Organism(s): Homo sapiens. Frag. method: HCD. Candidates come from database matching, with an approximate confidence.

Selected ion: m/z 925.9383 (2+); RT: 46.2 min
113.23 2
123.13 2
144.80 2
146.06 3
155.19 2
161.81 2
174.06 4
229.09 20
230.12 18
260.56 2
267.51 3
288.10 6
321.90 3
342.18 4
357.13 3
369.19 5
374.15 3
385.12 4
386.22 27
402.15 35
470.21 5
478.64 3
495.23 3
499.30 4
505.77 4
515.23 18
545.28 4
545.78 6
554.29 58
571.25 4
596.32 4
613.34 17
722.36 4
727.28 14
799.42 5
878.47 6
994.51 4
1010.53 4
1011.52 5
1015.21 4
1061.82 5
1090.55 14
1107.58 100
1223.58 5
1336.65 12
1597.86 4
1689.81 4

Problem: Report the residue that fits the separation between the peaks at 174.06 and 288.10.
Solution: A residue mass of 114.04, that of asparagine (N), matches the observed gap of 114.04.

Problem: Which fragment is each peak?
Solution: 146.06 [a1], 174.06 [b1], 229.09 [internal NN], 230.12 [y2], 288.10 [b2], 342.18 [internal NNL], 369.19 [y3-NH3], 374.15 [a3], 385.12 [b3-NH3], 386.22 [y3], 402.15 [b3], 499.30 [y4], 505.77 [y8(2+)], 515.23 [b4], 545.78 [y9-NH3(2+)], 554.29 [y9(2+)], 596.32 [y5-NH3], 613.34 [y5], 727.28 [b6-NH3], 799.42 [y6], 1010.53 [y8], 1090.55 [y9-NH3], 1107.58 [y9], 1336.65 [y11]

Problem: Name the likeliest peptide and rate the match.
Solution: (ac)-MNNLNDPPNWNIRPN
Certainty: near certain
Not ruled out: -

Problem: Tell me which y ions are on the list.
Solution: y2, y3, y4, y5, y6, y8, y9 and y11.

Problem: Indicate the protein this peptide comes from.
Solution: Coiled-coil domain-containing protein 127 (CCDC127, Q96BQ5), residues 1 to 15.

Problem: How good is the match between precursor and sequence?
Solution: We calculate m/z 925.9338, so the error is +4.9 ppm.

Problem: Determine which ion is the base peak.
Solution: The ion y9 gives the peak at m/z 1107.58; it corresponds to the last 9 residues (PPNWNIRPN), charge 1+.